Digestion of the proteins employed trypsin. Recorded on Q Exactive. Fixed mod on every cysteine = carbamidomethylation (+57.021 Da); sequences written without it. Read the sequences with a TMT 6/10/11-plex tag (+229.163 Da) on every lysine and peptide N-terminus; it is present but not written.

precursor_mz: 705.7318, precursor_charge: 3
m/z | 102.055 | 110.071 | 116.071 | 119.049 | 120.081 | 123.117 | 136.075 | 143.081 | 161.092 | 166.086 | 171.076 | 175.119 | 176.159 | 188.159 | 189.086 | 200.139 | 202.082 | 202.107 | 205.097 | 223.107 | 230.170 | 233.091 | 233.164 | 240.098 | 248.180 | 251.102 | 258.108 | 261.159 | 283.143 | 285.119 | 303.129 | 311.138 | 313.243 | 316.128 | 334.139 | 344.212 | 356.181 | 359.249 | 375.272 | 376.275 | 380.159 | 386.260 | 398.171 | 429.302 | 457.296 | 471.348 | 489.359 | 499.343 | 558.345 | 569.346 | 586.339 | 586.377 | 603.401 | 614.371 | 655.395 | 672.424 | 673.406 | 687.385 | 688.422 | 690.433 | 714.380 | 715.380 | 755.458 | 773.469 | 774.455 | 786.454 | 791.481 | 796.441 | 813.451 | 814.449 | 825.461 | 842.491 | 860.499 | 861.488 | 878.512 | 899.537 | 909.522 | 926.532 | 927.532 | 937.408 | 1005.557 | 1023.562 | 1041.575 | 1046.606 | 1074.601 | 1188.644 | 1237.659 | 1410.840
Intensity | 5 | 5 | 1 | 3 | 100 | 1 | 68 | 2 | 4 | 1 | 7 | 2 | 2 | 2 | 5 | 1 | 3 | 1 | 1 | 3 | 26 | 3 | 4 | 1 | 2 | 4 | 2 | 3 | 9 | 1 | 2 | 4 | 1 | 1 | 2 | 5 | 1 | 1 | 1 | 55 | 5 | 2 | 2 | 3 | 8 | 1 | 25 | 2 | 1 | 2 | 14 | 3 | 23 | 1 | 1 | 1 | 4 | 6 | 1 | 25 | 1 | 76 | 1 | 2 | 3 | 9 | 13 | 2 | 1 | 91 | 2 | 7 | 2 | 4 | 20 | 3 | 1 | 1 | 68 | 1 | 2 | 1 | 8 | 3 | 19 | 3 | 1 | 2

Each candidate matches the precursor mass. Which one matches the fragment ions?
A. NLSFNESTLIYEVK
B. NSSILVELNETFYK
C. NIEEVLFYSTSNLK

C.

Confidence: 0.99
Fragment ions: {"102.055": "immonium E", "120.081": "immonium F", "136.075": "immonium Y", "161.092": "internal ST-CO", "171.076": "internal ST-H2O", "189.086": "internal ST", "202.082": "internal SN", "223.107": "internal YS-CO", "230.170": "whole tag", "233.091": "internal YS-H2O", "233.164": "internal LF-CO", "251.102": "internal YS", "261.159": "internal LF", "283.143": "internal FY-CO", "285.119": "internal TSN-H2O", "303.129": "internal TSN", "311.138": "internal FY", "344.212": "b1", "359.249": "y1-NH3", "376.275": "y1", "380.159": "internal FYS-H2O", "398.171": "internal FYS", "429.302": "a2", "457.296": "b2", "471.348": "y2-H2O", "489.359": "y2", "558.345": "a3", "586.339": "b3", "586.377": "y3-NH3", "603.401": "y3", "672.424": "y4-H2O", "673.406": "y4-NH3", "687.385": "a4", "690.433": "y4", "715.380": "b4", "773.469": "y5-H2O", "774.455": "y5-NH3", "786.454": "a5", "791.481": "y5", "796.441": "b5-H2O", "814.449": "b5", "860.499": "y6-H2O", "861.488": "y6-NH3", "878.512": "y6", "899.537": "a6", "909.522": "b6-H2O", "927.532": "b6", "1023.562": "y7-H2O", "1041.575": "y7", "1046.606": "a7", "1074.601": "b7", "1188.644": "y8", "1237.659": "b8"}